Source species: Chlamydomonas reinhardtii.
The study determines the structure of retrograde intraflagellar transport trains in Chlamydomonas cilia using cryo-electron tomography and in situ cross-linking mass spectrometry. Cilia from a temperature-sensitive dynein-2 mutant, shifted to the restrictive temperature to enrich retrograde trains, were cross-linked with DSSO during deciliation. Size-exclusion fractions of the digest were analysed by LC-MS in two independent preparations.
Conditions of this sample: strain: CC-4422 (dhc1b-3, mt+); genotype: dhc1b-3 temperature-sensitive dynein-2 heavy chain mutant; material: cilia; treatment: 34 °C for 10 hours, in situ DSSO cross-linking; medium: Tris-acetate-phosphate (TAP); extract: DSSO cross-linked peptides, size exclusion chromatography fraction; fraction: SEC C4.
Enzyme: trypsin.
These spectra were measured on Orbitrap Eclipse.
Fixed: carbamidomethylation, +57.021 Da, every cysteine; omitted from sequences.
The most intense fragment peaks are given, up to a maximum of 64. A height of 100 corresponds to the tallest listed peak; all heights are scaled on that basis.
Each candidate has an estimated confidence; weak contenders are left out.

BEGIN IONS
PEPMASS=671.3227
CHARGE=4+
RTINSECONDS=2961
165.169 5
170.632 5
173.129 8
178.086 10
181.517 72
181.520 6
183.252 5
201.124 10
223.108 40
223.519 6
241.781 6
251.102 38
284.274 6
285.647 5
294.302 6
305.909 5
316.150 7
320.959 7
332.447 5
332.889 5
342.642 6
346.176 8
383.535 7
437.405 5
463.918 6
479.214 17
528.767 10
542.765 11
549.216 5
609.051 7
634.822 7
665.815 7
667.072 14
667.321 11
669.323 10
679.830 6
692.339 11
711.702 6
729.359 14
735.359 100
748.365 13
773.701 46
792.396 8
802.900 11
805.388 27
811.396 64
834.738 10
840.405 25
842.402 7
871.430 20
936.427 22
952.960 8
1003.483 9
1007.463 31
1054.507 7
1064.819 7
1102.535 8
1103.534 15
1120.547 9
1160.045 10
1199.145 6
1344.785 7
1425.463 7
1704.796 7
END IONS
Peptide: YSIDPTTYHFVTHLAMGPESCKK
Probability: 99%
Mods: only the fixed ones; Molecular formula: C120H180N30O36S2; Calculated monoisotopic mass: 2681.2618 Da; Precursor error: -0.0 ppm; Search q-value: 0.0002; Order taken from the database: P5-T6, T12-H13, P18-K23
Interpreted peaks: y6 at 748.365, y7 at 805.388, y8 at 936.427, y9 at 1007.463, y10 at 1120.547, y12^2 at 679.830, y13^2 at 729.359, y14^2 at 802.900, y15^2 at 871.430, y16^2 at 952.960, y17^2 at 1003.483, y17^3 at 669.323, y19^2 at 1102.535, y19^3 at 735.359, y20^2 at 1160.045, y20^3 at 773.701, y21^3 at 811.396, y22^3 at 840.405, b2 at 251.102, b4 at 479.214, b3-18 at 346.176, a2 at 223.108, internal SI-28 at 173.129, internal SI at 201.124, internal SID at 316.150